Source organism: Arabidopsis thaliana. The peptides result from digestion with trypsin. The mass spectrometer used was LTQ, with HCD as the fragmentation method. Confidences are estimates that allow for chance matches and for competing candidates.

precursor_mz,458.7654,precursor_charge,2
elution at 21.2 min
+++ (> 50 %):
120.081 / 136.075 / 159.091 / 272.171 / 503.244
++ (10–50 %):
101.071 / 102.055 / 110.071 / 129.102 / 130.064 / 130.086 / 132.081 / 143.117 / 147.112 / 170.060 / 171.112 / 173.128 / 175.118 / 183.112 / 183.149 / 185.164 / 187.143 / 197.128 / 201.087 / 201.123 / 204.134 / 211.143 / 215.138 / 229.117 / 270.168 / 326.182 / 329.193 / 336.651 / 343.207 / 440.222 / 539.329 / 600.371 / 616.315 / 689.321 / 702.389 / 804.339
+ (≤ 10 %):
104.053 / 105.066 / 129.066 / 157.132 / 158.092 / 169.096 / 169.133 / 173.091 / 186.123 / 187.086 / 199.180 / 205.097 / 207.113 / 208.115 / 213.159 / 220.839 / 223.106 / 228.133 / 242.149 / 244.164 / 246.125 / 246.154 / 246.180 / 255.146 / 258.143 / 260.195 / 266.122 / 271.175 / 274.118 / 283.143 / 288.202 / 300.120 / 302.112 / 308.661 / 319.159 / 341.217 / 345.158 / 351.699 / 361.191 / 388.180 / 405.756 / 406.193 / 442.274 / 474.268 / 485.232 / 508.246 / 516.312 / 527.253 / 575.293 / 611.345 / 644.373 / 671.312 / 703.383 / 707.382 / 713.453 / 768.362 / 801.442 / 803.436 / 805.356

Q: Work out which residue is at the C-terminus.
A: The residue is arginine (R).

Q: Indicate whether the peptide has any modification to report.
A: No modifications to list.

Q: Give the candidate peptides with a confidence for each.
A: ITYPVPAR - very strong

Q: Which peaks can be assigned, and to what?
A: 136.075 [immonium Y], 158.092 [y1-NH3], 175.118 [y1], 187.143 [a2], 197.128 [b2-H2O], 215.138 [b2], 246.154 [y2], 270.168 [y5²⁺], 326.182 [y3-NH3], 343.207 [y3], 351.699 [y6²⁺], 442.274 [y4], 539.329 [y5], 702.389 [y6], 803.436 [y7]